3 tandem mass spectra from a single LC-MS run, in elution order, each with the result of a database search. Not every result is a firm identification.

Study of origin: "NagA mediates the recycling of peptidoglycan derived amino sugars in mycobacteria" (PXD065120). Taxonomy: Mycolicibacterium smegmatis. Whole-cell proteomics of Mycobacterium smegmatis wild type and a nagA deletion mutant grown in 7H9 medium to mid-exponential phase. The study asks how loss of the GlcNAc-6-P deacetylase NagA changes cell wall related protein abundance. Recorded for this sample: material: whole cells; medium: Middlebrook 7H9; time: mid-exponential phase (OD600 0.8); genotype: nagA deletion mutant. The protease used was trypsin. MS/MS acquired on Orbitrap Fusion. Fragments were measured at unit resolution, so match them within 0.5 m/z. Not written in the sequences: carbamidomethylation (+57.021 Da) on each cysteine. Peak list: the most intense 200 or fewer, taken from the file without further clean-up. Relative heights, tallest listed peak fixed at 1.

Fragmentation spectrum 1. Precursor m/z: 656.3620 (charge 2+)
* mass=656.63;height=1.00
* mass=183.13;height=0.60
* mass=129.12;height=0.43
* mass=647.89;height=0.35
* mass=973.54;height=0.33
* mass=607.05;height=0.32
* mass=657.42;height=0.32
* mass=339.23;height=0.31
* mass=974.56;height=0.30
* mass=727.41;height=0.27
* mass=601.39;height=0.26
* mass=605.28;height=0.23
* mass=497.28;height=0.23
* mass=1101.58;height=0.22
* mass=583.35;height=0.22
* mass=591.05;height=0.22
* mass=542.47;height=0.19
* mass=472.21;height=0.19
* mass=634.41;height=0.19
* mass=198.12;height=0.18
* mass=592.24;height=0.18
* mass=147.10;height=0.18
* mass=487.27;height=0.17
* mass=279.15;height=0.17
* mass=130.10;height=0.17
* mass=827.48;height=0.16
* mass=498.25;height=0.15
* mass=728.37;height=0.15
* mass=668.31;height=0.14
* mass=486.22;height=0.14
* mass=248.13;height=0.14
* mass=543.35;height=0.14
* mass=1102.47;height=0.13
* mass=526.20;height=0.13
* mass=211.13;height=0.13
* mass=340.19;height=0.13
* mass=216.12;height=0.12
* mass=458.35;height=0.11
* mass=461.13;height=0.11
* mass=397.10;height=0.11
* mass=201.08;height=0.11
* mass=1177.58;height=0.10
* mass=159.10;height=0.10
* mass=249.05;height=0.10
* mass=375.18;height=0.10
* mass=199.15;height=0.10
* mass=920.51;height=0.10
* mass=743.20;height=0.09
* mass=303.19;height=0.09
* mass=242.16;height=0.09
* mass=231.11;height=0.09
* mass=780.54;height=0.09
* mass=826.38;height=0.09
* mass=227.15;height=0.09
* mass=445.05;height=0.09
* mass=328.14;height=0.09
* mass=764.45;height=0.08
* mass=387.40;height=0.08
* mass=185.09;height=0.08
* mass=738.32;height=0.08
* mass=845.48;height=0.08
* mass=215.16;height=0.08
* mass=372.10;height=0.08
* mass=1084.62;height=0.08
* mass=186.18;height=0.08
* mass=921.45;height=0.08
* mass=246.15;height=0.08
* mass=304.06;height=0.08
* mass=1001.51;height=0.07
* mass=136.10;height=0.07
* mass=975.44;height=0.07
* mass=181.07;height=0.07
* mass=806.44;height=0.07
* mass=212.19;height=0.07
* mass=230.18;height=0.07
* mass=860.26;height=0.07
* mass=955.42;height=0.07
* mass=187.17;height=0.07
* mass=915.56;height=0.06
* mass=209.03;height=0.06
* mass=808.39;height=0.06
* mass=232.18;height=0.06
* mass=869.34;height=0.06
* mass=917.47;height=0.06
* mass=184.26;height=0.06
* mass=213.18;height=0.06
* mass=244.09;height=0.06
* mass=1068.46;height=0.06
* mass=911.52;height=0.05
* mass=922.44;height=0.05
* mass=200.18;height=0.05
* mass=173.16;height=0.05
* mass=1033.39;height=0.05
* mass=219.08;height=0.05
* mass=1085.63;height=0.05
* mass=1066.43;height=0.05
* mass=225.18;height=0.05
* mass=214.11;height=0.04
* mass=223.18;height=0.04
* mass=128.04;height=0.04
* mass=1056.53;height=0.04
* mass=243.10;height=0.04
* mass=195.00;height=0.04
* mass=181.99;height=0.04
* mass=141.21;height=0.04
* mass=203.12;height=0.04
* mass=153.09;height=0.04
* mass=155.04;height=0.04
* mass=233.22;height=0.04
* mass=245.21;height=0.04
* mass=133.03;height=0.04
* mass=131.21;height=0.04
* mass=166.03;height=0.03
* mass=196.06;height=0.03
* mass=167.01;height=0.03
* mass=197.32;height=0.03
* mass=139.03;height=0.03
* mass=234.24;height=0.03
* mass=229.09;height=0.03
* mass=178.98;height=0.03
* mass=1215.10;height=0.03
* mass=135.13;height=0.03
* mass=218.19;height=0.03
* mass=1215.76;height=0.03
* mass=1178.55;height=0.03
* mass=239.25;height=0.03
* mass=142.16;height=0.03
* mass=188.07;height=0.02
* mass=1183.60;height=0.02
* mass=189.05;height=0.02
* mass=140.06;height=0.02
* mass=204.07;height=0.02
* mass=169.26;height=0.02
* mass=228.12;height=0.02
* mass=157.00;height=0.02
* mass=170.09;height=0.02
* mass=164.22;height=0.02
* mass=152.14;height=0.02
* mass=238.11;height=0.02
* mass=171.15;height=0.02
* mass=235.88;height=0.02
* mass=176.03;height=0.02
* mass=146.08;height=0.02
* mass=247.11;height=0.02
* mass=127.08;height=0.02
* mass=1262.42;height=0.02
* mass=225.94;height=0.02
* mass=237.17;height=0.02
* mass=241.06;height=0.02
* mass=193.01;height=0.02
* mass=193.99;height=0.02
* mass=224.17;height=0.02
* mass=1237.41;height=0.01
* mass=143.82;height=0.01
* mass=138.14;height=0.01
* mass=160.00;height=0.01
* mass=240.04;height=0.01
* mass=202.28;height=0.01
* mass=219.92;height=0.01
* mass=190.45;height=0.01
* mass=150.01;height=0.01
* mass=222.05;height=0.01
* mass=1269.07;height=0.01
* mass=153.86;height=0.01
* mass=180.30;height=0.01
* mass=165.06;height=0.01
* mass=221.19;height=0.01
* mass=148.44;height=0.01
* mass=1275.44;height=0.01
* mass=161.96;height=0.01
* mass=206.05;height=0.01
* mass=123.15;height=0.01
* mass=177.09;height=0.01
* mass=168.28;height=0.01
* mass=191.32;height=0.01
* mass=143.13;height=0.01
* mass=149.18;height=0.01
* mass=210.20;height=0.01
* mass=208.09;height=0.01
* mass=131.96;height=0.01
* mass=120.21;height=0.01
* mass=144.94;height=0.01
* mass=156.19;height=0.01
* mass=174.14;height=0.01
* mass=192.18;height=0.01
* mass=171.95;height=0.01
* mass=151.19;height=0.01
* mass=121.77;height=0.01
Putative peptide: PLQFVTEGHRK [99%]
Precursor error: -0.1 ppm
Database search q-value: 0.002
Residues whose order the peaks leave open: P1-L2, T6-E7, G8-H9
Labelled peaks: 129.12 [y1-18], 147.10 [y1], 183.13 [a2], 211.13 [b2], 303.19 [y2], 339.23 [b3], 458.35 [a4], 486.22 [b4], 487.27 [y8(2+)], 497.28 [y4], 583.35 [b10(2+)], 668.31 [b6-18], 727.41 [y6], 728.37 [y6 13C], 826.38 [y7], 973.54 [y8], 1101.58 [y9], 1102.47 [y9 13C]

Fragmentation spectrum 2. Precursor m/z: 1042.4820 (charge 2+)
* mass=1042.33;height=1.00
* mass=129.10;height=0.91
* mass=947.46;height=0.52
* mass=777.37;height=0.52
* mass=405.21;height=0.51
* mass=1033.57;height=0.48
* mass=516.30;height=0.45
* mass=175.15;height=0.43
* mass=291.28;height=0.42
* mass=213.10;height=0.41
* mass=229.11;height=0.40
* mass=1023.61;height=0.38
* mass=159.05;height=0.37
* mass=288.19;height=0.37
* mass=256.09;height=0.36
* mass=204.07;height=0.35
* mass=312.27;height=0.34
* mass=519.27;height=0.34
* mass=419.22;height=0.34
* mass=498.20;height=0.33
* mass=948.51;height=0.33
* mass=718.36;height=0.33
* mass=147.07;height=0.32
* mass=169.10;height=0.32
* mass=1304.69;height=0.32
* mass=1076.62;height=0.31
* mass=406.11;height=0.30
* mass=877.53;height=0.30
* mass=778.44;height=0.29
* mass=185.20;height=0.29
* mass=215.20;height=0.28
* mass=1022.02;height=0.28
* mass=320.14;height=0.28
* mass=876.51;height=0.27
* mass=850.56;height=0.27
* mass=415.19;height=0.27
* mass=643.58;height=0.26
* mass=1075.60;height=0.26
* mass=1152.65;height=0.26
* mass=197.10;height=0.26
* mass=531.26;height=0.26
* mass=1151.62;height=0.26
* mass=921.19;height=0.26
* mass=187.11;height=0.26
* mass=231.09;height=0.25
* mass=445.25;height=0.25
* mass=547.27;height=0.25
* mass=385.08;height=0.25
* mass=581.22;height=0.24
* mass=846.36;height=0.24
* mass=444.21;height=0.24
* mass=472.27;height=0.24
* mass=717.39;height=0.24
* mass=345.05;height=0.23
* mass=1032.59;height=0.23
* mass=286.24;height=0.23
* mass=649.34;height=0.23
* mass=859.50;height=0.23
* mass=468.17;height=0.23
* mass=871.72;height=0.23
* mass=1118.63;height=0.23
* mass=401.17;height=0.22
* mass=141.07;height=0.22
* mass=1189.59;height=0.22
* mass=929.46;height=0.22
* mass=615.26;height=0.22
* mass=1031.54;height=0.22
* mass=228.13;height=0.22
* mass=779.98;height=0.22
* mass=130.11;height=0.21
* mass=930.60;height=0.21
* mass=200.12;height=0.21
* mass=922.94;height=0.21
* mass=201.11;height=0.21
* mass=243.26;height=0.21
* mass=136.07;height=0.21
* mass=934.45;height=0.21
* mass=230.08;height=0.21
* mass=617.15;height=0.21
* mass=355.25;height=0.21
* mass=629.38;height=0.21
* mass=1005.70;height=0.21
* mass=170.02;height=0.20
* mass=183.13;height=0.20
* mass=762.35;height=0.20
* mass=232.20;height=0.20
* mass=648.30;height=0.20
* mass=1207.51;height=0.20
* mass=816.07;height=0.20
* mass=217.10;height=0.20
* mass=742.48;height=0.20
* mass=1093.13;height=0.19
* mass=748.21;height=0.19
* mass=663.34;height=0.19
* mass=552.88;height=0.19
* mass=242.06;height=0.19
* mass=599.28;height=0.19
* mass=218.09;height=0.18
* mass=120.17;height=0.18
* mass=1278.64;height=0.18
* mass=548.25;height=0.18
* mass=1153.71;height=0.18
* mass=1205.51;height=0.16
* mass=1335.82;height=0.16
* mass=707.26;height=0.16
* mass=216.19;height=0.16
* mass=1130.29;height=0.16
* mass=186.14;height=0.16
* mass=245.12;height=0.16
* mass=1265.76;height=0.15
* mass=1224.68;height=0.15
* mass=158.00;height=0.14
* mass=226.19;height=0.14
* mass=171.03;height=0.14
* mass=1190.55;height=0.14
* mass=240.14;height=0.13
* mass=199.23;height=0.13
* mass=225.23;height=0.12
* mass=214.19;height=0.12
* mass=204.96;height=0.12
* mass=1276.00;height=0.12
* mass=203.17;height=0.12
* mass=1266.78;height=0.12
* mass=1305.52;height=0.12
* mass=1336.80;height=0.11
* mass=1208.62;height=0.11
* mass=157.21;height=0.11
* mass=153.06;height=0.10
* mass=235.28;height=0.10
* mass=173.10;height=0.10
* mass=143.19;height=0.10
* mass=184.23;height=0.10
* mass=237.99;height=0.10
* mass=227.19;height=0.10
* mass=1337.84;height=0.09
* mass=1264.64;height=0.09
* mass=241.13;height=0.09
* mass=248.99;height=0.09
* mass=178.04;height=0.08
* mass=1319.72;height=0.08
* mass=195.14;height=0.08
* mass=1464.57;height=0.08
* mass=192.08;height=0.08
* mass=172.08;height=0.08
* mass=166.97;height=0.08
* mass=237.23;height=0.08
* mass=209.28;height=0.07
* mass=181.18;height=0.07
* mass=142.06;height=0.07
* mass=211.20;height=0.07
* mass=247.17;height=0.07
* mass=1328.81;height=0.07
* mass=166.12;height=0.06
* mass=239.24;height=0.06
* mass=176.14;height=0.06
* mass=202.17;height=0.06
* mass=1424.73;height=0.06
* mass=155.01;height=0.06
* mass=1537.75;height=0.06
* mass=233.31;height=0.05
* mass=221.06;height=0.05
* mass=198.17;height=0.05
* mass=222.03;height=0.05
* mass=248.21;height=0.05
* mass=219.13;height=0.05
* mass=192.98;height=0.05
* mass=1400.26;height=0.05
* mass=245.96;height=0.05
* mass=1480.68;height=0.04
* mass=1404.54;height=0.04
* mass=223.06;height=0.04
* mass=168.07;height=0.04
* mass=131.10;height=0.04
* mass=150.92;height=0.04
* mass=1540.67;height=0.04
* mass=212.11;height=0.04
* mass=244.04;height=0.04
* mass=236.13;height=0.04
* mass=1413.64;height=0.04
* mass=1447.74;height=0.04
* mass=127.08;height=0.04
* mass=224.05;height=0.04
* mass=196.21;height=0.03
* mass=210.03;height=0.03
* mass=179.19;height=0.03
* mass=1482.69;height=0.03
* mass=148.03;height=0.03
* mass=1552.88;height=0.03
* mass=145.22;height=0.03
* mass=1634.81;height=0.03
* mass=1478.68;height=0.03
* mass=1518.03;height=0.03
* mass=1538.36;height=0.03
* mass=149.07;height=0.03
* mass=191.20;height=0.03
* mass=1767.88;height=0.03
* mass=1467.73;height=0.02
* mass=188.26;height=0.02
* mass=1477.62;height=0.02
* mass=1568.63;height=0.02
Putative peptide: LDGTETYDIEGIEELN[Deamidated]SGK [95%]
Precursor error: +0.7 ppm
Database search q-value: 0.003
Residues whose order the peaks leave open: L1-D2, T4-E5, G11-I12, L15-N16
Labelled peaks: 129.10 [y1-18], 136.07 [imm Y], 147.07 [y1], 187.11 [y2-17], 204.07 [y2], 211.20 [b2-18], 229.11 [b2], 286.24 [b3], 291.28 [y3], 498.20 [b5-18], 516.30 [b5], 519.27 [y5], 599.28 [b6-18], 617.15 [b6], 648.30 [y6], 762.35 [b7-18], 777.37 [y7], 778.44 [y7 13C], 929.46 [y9-18], 947.46 [y9], 948.51 [y9 13C], 1033.57 [prec-18(2+)], 1076.62 [y10], 1189.59 [y11], 1190.55 [y11 13C], 1304.69 [y12], 1305.52 [y12 13C], 1467.73 [y13], 1537.75 [a14], 1568.63 [y14]

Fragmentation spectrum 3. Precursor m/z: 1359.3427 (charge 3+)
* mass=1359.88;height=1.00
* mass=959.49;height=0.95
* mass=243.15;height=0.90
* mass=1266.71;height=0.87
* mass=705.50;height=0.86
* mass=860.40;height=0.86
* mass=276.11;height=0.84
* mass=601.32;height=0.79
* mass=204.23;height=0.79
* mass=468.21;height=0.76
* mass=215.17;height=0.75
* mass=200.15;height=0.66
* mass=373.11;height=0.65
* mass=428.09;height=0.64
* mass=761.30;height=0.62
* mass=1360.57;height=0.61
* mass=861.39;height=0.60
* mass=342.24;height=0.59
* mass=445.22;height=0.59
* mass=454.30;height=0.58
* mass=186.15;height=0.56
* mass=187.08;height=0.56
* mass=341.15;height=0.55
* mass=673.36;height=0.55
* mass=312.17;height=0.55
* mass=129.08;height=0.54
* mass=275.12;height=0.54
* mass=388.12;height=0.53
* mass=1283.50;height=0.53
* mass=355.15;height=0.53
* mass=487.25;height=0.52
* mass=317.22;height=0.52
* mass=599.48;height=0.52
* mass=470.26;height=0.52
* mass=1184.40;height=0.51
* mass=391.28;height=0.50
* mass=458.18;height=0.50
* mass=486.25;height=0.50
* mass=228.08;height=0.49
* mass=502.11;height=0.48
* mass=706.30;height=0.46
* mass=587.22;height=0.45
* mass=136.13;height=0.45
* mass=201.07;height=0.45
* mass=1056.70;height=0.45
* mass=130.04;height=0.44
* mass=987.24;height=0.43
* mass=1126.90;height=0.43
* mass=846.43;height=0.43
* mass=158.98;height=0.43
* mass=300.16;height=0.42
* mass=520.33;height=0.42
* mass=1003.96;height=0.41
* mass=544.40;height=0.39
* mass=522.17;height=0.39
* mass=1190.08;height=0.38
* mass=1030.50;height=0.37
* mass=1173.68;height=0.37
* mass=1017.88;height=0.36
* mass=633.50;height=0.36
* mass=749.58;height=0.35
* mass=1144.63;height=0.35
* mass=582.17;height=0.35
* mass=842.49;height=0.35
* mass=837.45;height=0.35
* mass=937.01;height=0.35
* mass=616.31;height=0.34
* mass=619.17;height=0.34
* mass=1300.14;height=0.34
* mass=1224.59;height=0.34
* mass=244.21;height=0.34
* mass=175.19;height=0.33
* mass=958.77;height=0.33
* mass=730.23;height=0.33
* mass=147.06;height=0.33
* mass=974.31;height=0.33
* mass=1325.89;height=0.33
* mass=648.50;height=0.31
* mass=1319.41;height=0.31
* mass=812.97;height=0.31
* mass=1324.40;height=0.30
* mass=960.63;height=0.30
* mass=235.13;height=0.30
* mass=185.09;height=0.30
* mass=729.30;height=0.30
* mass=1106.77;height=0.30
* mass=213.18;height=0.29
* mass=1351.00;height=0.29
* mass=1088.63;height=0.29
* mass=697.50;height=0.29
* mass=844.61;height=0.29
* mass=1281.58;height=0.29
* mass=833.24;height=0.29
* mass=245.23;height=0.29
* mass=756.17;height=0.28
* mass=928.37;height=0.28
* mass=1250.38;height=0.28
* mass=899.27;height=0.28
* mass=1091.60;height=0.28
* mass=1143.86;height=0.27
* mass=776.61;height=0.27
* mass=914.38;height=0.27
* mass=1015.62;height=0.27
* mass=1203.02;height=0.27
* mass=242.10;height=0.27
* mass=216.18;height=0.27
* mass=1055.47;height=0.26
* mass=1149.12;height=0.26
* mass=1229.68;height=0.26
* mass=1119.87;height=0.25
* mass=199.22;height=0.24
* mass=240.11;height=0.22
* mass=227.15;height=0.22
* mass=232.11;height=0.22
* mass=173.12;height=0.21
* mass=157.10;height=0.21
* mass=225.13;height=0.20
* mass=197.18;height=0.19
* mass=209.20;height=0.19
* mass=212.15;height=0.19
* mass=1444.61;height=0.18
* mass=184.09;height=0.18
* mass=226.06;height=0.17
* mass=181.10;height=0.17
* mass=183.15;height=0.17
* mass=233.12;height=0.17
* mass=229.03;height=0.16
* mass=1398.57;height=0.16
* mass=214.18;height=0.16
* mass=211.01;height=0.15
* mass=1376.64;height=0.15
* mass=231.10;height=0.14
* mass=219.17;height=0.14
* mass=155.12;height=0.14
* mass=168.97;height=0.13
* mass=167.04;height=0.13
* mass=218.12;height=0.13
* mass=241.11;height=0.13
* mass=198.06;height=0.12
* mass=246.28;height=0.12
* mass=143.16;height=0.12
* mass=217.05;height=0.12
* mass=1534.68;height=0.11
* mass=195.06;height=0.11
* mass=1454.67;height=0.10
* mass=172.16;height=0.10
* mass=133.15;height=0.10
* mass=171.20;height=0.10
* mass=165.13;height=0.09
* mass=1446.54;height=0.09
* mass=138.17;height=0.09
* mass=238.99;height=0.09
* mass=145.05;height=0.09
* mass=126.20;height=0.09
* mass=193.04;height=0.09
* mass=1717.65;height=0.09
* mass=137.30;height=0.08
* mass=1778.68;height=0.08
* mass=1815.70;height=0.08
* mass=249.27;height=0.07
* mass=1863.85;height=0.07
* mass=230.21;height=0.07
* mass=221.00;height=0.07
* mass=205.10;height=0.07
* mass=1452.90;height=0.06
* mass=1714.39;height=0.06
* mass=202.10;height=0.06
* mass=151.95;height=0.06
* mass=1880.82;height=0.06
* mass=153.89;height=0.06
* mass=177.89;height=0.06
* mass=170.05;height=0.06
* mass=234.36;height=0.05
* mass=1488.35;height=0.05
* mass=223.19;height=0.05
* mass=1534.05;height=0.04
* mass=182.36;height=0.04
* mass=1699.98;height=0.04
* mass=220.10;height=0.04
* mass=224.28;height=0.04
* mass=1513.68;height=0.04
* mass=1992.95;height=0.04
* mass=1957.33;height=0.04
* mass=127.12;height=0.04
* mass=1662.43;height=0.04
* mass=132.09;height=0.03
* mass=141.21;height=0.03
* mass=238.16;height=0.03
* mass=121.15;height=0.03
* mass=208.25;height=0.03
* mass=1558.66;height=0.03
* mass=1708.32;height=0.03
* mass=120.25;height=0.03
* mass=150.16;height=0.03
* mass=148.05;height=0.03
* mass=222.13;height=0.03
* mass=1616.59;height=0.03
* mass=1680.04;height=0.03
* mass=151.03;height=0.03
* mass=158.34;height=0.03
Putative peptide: LEGGEFQVVDVGSLNGTYVNREPVDSAVLAN[Deamidated]GDEVQIGK [30%]; else LEGGEFQVVDVGSLNGTYVN[Deamidated]REPVDSAVLANGDEVQIGK [25%]; else LEGGEFQVVDVGSLN[Deamidated]GTYVNREPVDSAVLANGDEVQIGK [20%]
Positional isomers that this scan does not fully resolve.
Labelled peaks, taking the likeliest candidate: 129.08 [y1-18], 136.13 [imm Y], 147.06 [y1], 186.15 [y2-18], 204.23 [y2], 215.17 [a2], 223.19 [y4(2+)], 225.13 [b2-18], 243.15 [b2], 300.16 [b3], 317.22 [y3], 445.22 [y4], 468.21 [b5-18], 486.25 [b5], 544.40 [y5], 673.36 [y6], 761.30 [b7], 860.40 [b8], 861.39 [b8 13C], 959.49 [b9], 960.63 [b9 13C], 1056.70 [y20(2+)], 1144.63 [y11], 1173.68 [b11 or b22-18(2+)], 1266.71 [y24(2+)]